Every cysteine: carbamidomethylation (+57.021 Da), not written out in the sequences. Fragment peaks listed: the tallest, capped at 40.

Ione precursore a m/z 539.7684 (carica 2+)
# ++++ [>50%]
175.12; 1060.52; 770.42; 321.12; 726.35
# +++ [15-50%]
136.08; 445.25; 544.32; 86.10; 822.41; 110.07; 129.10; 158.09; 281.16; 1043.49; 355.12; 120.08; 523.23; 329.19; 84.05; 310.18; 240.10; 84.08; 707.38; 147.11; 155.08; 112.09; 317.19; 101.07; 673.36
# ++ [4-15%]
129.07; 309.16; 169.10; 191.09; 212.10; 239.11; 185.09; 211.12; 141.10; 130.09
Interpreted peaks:
175.12 → y1 +R
317.19 → y3 +AA
445.25 → y4 +Q
544.32 → y5 +V
707.38 → y6 +Y
822.41 → y7 +D
158.09 → y1-NH3
239.11 → b2-H2O
240.10 → b2-NH3
355.12 → b3-NH3
101.07 → a1
84.05 → immonium Q-NH3
112.09 → immonium R-NH3
136.08 → immonium Y
Peptide: QQDYVQAAR
Confidence: confident
Modifications: none
Elemental formula: C45H71N15O16
Theoretical neutral mass: 1077.5203 Da
Error: +1.8 ppm
Bond coverage: 6 of 8
Protein: Glutathione transport system permease protein GsiD (gsiD3, A0ABY3Z143)
Precursor neutral mass: 1077.522 Da

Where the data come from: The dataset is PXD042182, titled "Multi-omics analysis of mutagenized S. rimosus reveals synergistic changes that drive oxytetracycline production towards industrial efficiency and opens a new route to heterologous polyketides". The sample originates from Streptomyces rimosus subsp. rimosus. Conditions of this sample: material: cells. Proteolytic enzyme: trypsin. The instrument in this experiment was Q Exactive HF. Fragment peaks have been charge-reduced to 1+ wherever their charge could be determined.